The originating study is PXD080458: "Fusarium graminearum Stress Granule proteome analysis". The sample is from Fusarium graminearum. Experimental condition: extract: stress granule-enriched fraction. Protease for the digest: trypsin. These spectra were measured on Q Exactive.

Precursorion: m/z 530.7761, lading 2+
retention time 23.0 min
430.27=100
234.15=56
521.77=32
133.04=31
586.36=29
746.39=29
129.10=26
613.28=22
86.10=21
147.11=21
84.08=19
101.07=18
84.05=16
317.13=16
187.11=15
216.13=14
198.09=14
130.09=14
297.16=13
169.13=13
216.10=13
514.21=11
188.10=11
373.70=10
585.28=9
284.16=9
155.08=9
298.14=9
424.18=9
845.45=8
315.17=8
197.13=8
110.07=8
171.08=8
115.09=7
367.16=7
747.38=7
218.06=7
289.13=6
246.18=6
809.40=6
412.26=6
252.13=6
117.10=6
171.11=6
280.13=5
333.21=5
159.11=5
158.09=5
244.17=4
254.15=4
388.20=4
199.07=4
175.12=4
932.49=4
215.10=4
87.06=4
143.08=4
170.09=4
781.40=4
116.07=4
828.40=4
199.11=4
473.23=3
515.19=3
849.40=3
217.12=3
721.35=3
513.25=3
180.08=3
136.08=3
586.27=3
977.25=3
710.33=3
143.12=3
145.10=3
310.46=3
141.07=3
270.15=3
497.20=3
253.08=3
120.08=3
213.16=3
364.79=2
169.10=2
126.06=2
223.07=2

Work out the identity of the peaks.
y4 at 430.27 | y2 at 234.15 | precursor-18^2 at 521.77 | imm C(cam) at 133.04 | y6 at 586.36 | y7 at 746.39 | y1-18 at 129.10 | b6-18 at 613.28 | y1 at 147.11 | imm K-17 at 84.08 | a1 at 101.07 | imm Q-17 at 84.05 | internal VC(+57.02)G at 317.13 | internal SV at 187.11 | y2-18 at 216.13 | b2-18 at 198.09 | y1-17 at 130.09 | b3-18 at 297.16 | internal VP-28 at 169.13 | b2 at 216.10 | b5-18 at 514.21 | a2 at 188.10 | y7^2 at 373.70 | internal PVS at 284.16 | b3-17 at 298.14 | y8 at 845.45 | b3 at 315.17 | internal VP at 197.13 | internal C(+57.02)G at 218.06 | b8-18 at 809.40 | y4-18 at 412.26 | y3 at 333.21 | internal SV-28 at 159.11 | internal GVP at 254.15 | b2-17 at 199.07 | y9 at 932.49 | b5-17 at 515.19 | y2-17 at 217.12 | b7-18 at 710.33 | internal SV-18 at 169.10

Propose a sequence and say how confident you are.
QSVC(+57.02)GVPVSK (confidence 0.99)

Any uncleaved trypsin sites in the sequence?
No.

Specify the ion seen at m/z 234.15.
m/z 234.15 is y2: the last 2 residues (SK), charge 1+.

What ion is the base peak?
Ion: y4. m/z: 430.27. Corresponds to the last 4 residues (PVSK), charge 1+.